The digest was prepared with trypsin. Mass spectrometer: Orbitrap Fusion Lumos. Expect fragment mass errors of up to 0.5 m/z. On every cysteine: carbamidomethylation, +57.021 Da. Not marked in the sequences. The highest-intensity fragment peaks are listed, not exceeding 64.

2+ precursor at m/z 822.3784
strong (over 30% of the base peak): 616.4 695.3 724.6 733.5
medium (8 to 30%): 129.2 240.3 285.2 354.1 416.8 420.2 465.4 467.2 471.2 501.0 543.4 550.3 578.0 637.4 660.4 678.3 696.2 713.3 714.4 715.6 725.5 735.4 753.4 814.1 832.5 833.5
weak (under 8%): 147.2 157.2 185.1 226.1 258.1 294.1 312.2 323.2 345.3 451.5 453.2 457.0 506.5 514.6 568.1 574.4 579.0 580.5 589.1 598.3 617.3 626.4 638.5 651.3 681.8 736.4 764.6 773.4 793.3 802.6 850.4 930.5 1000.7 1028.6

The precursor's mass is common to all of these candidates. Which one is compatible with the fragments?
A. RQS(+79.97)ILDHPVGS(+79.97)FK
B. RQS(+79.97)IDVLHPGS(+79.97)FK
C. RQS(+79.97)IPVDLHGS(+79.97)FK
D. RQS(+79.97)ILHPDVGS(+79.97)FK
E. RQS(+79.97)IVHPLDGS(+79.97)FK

Answer: A
Number of matched b and y ions: 10 for A, 3 for B, 3 for C, 7 for D and 4 for E.

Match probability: 99%
Matched peaks: [(129.2, "a1 or y1-H2O"), (147.2, "y1"), (285.2, "b2"), (294.1, "y2"), (354.1, "b3-H3PO4"), (416.8, "b7-H3PO4^2"), (420.2, "y4-H3PO4"), (465.4, "b8-H3PO4^2"), (467.2, "b4-H3PO4"), (543.4, "b10-H3PO4^2"), (580.5, "b5-H3PO4"), (616.4, "y6-H3PO4"), (660.4, "b5-H2O"), (678.3, "b5"), (695.3, "b6-H3PO4 or y12-H3PO4^2"), (735.4, "y12-H2O^2"), (753.4, "y7-H3PO4"), (793.3, "b6"), (832.5, "b7-H3PO4"), (930.5, "b7"), (1028.6, "b9-H3PO4")]